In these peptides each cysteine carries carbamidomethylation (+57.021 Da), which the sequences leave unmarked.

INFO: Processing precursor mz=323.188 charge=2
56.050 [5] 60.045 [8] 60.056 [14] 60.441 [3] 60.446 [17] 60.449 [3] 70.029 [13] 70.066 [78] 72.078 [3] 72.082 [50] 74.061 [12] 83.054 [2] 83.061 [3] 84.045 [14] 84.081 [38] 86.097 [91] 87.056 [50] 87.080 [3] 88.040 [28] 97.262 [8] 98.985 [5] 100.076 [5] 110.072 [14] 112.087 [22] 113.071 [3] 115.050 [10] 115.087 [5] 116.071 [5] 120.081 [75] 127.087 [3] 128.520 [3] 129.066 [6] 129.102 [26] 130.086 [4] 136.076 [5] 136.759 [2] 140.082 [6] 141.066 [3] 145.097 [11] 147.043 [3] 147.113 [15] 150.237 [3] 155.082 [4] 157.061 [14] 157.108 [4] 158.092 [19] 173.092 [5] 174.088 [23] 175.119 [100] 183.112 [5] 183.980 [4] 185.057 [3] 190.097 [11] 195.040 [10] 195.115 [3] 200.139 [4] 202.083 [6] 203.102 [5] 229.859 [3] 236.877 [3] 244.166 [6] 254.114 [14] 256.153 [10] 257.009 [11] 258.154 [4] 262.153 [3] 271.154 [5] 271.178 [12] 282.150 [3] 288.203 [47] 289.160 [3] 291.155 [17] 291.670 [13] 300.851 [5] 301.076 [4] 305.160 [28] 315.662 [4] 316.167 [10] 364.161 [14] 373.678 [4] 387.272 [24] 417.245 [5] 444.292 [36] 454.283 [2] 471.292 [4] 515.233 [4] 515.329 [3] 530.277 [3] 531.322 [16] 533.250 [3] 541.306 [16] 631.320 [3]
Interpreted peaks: 175.12 (y1), 288.20 (y2), 387.27 (y3), 444.29 (y4), 202.08 (b3), 157.11 (y1-H2O), 158.09 (y1-NH3), 271.18 (y2-NH3), 541.31 (y6-NH3), 60.05 (a1), 174.09 (a3), 72.08 (imm V), 86.10 (imm L/I), 112.09 (imm R-NH3)
ID: SGGGVIR [favoured, 80%]
Observed mass: 644.361 Da

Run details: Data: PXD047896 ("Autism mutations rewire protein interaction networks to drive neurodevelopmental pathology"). This sample is of Homo sapiens origin. Sample conditions: method: Orbitrap Fusion Lumos, label-free. enzyme=trypsin. Fragmentation technique: HCD.